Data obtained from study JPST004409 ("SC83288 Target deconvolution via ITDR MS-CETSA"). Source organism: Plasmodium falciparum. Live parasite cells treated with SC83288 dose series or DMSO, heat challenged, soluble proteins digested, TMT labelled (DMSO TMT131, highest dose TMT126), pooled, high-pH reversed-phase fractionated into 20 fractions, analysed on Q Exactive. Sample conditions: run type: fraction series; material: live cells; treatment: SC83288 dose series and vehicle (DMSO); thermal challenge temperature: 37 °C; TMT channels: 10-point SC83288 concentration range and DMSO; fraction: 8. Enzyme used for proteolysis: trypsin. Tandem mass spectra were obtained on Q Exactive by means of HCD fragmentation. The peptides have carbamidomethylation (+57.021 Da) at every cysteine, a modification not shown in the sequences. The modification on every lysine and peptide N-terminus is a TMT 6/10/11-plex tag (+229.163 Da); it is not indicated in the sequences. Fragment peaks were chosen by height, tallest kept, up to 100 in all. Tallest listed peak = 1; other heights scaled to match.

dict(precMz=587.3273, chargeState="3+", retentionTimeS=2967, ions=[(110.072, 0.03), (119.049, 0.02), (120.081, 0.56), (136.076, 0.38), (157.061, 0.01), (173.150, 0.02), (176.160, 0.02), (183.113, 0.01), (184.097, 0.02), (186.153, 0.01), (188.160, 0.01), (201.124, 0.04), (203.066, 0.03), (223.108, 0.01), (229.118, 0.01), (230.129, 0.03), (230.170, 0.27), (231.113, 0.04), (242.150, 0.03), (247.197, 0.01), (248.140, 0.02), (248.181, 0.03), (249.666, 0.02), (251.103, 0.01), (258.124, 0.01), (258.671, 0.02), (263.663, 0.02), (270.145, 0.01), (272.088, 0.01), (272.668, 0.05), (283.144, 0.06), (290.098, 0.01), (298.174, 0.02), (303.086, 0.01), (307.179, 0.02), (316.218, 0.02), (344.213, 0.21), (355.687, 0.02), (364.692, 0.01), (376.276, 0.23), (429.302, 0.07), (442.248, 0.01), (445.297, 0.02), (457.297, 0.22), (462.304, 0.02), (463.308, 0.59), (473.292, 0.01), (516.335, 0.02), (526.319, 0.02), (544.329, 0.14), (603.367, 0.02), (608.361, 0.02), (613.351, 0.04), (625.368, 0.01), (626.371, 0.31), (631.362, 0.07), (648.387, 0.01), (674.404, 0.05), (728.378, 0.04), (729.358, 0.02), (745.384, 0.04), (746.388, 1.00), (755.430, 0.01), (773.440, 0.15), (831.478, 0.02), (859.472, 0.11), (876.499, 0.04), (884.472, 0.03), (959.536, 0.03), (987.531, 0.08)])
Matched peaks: 120.081 immonium F, 136.076 immonium Y, 183.113 internal-LS-H2O, 201.124 internal-LS, 203.066 internal-SD, 223.108 internal-YS-CO, 229.118 internal-DL, 230.170 cleaved tag, 242.150 internal-LQ, 251.103 internal-YS, 272.088 internal-SSD-H2O, 290.098 internal-SSD, 316.218 a1, 344.213 b1, 376.276 y1, 429.302 a2, 442.248 y5-H2O^2, 445.297 y2-H2O, 457.297 b2, 463.308 y2, 516.335 a3, 526.319 b3-H2O, 544.329 b3, 603.367 a4, 608.361 y3-H2O, 613.351 b4-H2O, 626.371 y3, 631.362 b4, 728.378 b5-H2O, 729.358 b5-NH3, 746.388 b5, 755.430 y4-H2O, 773.440 y4, 831.478 a6, 859.472 b6, 884.472 y5-NH3, 959.536 a7, 987.531 b7
Potential peptides: {"NLSSDLQFYSK": "confident"}
Calculated mass: 1758.9558 Da
Stretches of unproven order: none